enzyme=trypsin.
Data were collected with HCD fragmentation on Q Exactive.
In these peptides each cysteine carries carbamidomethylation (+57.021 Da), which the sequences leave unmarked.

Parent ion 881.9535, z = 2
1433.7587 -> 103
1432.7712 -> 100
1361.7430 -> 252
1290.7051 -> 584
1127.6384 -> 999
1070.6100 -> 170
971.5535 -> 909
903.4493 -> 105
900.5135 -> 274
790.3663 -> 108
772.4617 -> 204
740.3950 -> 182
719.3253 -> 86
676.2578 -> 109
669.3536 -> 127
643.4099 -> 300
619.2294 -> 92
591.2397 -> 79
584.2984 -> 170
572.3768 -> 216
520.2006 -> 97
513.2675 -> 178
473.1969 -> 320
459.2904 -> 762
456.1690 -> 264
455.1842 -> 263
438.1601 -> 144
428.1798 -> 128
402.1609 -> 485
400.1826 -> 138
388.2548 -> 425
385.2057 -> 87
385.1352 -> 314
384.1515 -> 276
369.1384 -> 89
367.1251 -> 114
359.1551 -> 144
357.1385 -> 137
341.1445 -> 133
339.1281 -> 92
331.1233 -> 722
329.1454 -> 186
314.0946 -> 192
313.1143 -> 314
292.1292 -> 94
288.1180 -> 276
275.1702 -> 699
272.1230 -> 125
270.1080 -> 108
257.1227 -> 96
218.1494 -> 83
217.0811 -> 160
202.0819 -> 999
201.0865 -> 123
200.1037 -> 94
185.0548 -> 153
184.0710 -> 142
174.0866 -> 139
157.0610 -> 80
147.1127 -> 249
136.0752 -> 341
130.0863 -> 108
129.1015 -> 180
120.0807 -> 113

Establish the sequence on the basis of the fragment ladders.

The uncharged mass of the precursor at m/z 881.9535 (2+) is 1761.892 Da.

Stepping through the y ions from the C-terminus, beginning from water plus a proton (19.018):
y1 147.1127: +128.0949 = K
y2 218.1494: +71.0367 = A
y3 275.1702: +57.0208 = G
y4 388.2548: +113.0846 = L/I
y5 459.2904: +71.0356 = A
y6 572.3768: +113.0864 = L/I
y7 643.4099: +71.0331 = A
y8 772.4617: +129.0518 = E
y9 900.5135: +128.0518 = Q
y10 971.5535: +71.0400 = A
y11 1070.6100: +99.0565 = V
y12 1127.6384: +57.0284 = G
y13 1290.7051: +163.0667 = Y
y14 1361.7430: +71.0379 = A
y15 1432.7712: +71.0282 = A
Step from the last y ion to MH+: 330.13 = a gap, left open

Series: b; read from: N-terminus; start: a proton (1.007):
b2 202.0819: +201.0746 = possibly N + S
b3 331.1233: +129.0414 = E
b4 402.1609: +71.0376 = A
b5 473.1969: +71.0360 = A

Reading, N- to C-terminus: [gap 201.0746]EAAYGVAQEALALGAK (unresolved stretches are given as masses). Leu and Ile weigh the same, so both are written L.

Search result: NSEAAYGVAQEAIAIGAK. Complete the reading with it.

201.0746 = NS (calculated 201.075)
Total: 1761.890 Da calculated, 1761.892 Da from the precursor.

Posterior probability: 99%
Explained peaks: y1-H2O at 129.1015, y1-NH3 at 130.0863, immonium Y at 136.0752, y1 at 147.1127, a2 at 174.0866, b2-H2O at 184.0710, b2-NH3 at 185.0548, int(AQ) at 200.1037, int(EA) at 201.0865, b2 at 202.0819, int(SE) at 217.0811, y2 at 218.1494, int(SEA-H2O) at 270.1080, int(EAA) at 272.1230, y3 at 275.1702, int(SEA) at 288.1180, int(AYG) at 292.1292, b3-H2O at 313.1143, b3-NH3 at 314.0946, int(AQE) at 329.1454, b3 at 331.1233, int(SEAA) at 359.1551, b4-H2O at 384.1515, b4-NH3 at 385.1352, int(EAIA) at 385.2057, y4 at 388.2548, int(AQEA) at 400.1826, b4 at 402.1609, b5-H2O at 455.1842, b5-NH3 at 456.1690, y5 at 459.2904, b5 at 473.1969, y6 at 572.3768, b6-NH3 at 619.2294, y7 at 643.4099, b7-NH3 at 676.2578, y8 at 772.4617, y9 at 900.5135, y10 at 971.5535, y11 at 1070.6100, y12 at 1127.6384, y13 at 1290.7051, y14 at 1361.7430, y15 at 1432.7712